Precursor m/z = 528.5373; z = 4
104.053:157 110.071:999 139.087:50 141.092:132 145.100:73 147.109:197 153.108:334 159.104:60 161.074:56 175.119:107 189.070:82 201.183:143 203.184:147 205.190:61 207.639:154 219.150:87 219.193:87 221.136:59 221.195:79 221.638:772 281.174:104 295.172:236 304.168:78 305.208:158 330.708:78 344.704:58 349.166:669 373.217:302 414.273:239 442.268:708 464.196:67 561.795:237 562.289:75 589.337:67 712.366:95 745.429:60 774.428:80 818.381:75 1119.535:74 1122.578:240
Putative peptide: (+304.21)-HFVGMLPEK(+304.21)DC(+71.04)R (probable)
Modifications: an iTRAQ 8-plex tag on the N-terminus, an iTRAQ 8-plex tag on K9 and propionamide on C11
Calculated monoisotopic mass: 2110.1277 Da
Explained intensity: 69%
Bond coverage: 8 of 11
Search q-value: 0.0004
Measured neutral mass: 2110.120 Da
Assignments:
imm M: 104.05
imm H: 110.07
GM-CO internal: 161.07
y1: 175.12
GM internal: 189.07
b1^2: 221.64
b2^2: 295.17
b3^2: 344.70
y2: 349.17
b4^2: 373.22
a1: 414.27
b1: 442.27
y3: 464.20
y6^2: 561.80
b2: 589.34
y9^2: 712.37
b4: 745.43
PEK(+304.21)D internal: 774.43
y6: 1122.58

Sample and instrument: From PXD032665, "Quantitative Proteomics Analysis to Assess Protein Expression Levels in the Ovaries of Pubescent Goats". The sample is from Capra hircus. Conditions of this sample: strain: Anhui white goat; material: ovary; itraq mix: prepubertal and pubertal ovaries. Proteolysis was carried out with trypsin. The spectra were recorded on Q Exactive HF.